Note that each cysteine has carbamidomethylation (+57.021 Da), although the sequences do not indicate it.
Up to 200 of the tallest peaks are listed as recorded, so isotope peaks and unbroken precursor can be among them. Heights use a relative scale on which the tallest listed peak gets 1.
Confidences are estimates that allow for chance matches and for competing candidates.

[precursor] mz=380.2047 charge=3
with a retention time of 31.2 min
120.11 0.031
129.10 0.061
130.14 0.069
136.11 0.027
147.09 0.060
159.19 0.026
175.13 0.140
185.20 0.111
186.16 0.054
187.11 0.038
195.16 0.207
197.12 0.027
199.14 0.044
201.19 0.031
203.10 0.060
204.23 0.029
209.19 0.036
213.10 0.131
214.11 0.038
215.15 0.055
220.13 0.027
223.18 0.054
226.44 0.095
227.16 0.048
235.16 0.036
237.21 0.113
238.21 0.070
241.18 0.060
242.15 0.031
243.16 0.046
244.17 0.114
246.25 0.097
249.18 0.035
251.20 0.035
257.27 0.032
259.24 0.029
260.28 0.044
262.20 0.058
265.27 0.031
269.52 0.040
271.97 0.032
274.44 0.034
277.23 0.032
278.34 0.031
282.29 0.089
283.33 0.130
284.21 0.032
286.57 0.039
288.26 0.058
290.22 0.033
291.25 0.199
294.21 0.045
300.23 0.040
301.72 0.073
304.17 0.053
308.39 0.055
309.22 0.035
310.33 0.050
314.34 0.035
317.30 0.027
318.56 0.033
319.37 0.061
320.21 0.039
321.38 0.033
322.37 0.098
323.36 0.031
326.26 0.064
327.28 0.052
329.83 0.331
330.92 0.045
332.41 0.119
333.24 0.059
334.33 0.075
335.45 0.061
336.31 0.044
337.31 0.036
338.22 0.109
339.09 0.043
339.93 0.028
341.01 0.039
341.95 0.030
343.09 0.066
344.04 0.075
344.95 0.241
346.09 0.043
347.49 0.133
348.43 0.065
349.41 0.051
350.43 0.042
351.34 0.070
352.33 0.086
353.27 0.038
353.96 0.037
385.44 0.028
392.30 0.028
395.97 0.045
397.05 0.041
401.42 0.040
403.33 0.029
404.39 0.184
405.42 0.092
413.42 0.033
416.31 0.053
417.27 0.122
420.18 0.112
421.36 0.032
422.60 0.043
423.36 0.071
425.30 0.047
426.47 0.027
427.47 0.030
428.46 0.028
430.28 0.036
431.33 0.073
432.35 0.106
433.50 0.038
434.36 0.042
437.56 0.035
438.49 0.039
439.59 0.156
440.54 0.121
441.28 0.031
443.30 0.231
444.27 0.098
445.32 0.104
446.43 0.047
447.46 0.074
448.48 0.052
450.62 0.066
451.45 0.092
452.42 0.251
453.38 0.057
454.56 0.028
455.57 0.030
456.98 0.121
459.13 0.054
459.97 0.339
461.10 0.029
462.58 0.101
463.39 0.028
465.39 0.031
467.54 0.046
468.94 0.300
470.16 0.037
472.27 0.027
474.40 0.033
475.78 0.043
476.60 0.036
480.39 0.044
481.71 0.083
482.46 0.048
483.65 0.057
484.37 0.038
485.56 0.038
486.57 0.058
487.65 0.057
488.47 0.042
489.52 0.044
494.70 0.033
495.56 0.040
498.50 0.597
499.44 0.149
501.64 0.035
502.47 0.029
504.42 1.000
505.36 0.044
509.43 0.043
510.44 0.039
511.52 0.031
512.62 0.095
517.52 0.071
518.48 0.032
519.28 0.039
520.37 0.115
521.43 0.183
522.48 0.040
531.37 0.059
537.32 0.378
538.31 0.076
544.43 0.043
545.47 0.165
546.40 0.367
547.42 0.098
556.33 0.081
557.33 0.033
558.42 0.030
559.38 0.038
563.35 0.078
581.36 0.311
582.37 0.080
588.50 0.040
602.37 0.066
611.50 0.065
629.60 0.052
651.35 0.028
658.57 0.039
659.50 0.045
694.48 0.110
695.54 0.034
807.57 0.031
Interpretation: MAEILEAHPK
Match confidence: 0.99
PTMs: none; Formula: C50H83N13O15S; Calculated mass: 1137.5852 Da; Precursor error: +6.2 ppm; Cleavages seen: 7 of 9; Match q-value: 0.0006; Measured neutral mass: 1137.592 Da; Order not shown by the fragments: A7-H8, P9-K10
Annotation:
m/z 175.13: a2
m/z 203.10: b2
m/z 244.17: y2
m/z 291.25: y5^2
m/z 404.39: y7^2
m/z 445.32: b4
m/z 452.42: y4
m/z 453.38: y4 isotope
m/z 459.97: y8-H2O^2
m/z 468.94: y8^2
m/z 504.42: y9^2
m/z 581.36: y5
m/z 582.37: y5 isotope
m/z 694.48: y6
m/z 695.54: y6 isotope

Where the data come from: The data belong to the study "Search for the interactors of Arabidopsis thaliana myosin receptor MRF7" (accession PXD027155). This one is from Arabidopsis thaliana. The sample: strain: Col-0; material: whole seedlings; genotype: overexpression of GFP-ΔMRF7 (lacking DUF593); treatment: GFP-Trap pull-down; time: 2 weeks; medium: half-strength MS agar; extract: GFP-Trap co-immunoprecipitate, in-gel trypsin digest. Enzyme: trypsin. The mass spectrometer used was LTQ Orbitrap Velos, with CID as the fragmentation method. Fragment m/z values are accurate only to about 0.5.